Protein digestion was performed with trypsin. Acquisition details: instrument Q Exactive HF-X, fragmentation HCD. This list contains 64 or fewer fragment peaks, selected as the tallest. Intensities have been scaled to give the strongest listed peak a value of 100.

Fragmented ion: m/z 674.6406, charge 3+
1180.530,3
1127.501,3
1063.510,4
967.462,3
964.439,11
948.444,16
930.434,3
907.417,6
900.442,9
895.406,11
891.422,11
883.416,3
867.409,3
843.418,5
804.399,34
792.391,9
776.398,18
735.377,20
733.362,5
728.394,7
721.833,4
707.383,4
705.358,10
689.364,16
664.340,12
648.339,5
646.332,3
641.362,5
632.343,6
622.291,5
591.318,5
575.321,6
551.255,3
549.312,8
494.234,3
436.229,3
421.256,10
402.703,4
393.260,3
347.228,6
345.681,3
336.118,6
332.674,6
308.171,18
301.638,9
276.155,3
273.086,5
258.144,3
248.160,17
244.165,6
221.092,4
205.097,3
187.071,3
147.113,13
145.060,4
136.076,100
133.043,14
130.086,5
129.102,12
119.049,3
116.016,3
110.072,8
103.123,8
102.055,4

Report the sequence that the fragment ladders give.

The precursor is at m/z 674.6406, its charge is 3+, and its neutral mass is 2020.900 Da.

The y series goes from the C-terminus, and its starting value is water plus a proton (19.018):
y1 147.113: +128.095 = K
y2 248.160: +101.047 = T
y3 347.228: +99.068 = V
y5 591.318: +244.090 = possibly M(+15.99) + P
y6 648.339: +57.021 = G
y7 705.358: +57.019 = G
y8 792.391: +87.033 = S
y9 907.417: +115.026 = D
y10 964.439: +57.022 = G
y11 1127.501: +163.062 = Y
The gap from the last y ion to the whole peptide (MH+) is 894.41, which corresponds to residues not identified by this step

b ions, from the N-terminus, starting at a proton (1.007):
b 308.171: +307.164 = residues not identified by this step
b 421.256: +113.085 = L/I
b 549.312: +128.056 = Q
b 664.340: +115.028 = D
b 735.377: +71.037 = A
b 895.406: +160.029 = C(+57.02)

Reading, N- to C-terminus: <307.164>LQDAC(cam)YGDSGG<244.090>VTK (unresolved stretches are given as masses). Mass does not tell L from I, so L stands for either.

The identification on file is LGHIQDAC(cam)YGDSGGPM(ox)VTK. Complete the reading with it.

307.164: LGH, 307.164 by calculation
244.090: PM(ox), 244.088 by calculation
The peptide's calculated mass is 2020.898 Da.

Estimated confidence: almost certain
Annotated peaks: 110.072 [immonium H], 129.102 [y1-H2O], 130.086 [y1-NH3], 133.043 [immonium C(cam)], 136.076 [immonium Y], 145.060 [int(SG)], 147.113 [y1], 187.071 [int(DA)], 221.092 [int(YG)], 248.160 [y2], 308.171 [b3], 332.674 [b6²⁺], 336.118 [int(YGD)], 347.228 [y3], 393.260 [a4], 421.256 [b4], 436.229 [int(GHIQ)], 494.234 [int(HIQD)], 549.312 [b5], 591.318 [y5], 641.362 [y7-CH4SO], 646.332 [b6-H2O], 648.339 [y6], 664.340 [b6], 705.358 [y7], 707.383 [a7], 728.394 [y8-CH4SO], 735.377 [b7], 792.391 [y8], 843.418 [y9-CH4SO], 867.409 [a8], 895.406 [b8], 900.442 [y10-CH4SO], 907.417 [y9], 964.439 [y10], 1063.510 [y11-CH4SO], 1127.501 [y11]